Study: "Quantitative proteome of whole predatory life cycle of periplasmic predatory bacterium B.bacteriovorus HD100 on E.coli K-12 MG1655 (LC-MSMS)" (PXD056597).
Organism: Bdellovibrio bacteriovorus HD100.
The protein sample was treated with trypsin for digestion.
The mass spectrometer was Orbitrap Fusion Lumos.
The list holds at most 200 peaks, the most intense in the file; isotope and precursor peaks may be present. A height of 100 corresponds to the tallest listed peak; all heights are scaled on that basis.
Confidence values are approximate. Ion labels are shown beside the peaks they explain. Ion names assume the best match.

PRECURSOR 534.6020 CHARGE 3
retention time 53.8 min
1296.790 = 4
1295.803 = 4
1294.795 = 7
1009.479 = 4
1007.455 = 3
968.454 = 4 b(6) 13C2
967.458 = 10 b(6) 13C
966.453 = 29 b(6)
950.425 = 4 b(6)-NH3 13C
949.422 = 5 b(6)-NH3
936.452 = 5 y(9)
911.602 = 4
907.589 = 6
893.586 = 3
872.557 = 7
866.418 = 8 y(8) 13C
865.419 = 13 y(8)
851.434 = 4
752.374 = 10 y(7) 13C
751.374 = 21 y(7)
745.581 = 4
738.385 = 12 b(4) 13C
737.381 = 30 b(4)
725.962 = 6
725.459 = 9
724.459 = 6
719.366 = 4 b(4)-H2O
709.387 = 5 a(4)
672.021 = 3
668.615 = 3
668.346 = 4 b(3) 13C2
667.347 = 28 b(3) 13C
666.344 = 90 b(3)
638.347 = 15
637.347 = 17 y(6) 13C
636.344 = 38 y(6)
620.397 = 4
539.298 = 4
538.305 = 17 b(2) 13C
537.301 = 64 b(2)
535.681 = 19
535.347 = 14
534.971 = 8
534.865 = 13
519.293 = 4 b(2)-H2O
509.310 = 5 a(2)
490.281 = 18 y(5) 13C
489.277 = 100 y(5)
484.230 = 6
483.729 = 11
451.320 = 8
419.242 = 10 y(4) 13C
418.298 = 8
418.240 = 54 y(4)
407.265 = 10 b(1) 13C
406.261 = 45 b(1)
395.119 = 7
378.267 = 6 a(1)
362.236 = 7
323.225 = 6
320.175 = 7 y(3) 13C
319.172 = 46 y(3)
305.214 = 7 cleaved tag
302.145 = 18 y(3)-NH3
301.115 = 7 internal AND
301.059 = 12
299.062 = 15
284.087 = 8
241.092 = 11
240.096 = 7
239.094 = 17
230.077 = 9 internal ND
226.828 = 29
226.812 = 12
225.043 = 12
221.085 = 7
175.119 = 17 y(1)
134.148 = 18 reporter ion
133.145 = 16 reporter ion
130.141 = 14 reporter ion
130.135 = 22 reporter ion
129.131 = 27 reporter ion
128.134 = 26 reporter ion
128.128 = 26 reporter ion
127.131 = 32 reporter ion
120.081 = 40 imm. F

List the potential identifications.
(+304.21)-TMEANDFAVGSR
Posterior probability: 0.99
Close rivals: none found

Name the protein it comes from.
Putative glycosyl transferase (Bd1561, Q6MMR3), residues 107 to 118.

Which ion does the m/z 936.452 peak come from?
Ion y(9) is the peak at m/z 936.452: the last 9 residues (ANDFAVGSR), charge 1+.

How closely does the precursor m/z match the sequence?
m/z (calc) = 534.6019; error = +0.1 ppm.